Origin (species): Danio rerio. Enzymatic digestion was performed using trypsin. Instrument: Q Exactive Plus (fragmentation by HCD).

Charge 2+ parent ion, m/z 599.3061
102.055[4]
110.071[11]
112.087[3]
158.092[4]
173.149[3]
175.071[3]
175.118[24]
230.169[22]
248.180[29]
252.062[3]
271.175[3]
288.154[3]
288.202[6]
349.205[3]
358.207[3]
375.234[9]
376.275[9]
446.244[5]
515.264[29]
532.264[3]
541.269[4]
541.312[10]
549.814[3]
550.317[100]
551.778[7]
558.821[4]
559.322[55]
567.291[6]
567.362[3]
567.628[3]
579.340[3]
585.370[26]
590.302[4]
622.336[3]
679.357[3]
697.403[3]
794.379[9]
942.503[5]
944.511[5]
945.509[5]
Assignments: E immonium (102.055), R-NH3 immonium (112.087), y1-NH3 (158.092), y1 (175.118), tag ion (230.169), y2-NH3 (271.175), y2 (288.202), y3-NH3 (358.207), y3 (375.234), b2 (446.244), b3-H3PO4 (515.264), precursor-H3PO4++ (550.317), y5-H2O (567.362), y5 (585.370), precursor-H2O++ (590.302)
Best match: [TMT6plex]-SES[Phospho]PISIR
Assignment confidence: 99%
Mods: a TMT 6/10/11-plex tag on the N-terminus and phosphorylation on S3
Chemical formula: C45[13C]4H86N12[15N]O19P
Calculated monoisotopic mass: 1196.6005 Da
Mass error: -2.4 ppm
Backbone bonds with an ion: 5 of 7
Protein: MICAL-like protein 1 isoform X1 (micall1a, A0ACD6B5P6)
Location: 488-495
Order taken from the database: S1-E2, P4-I5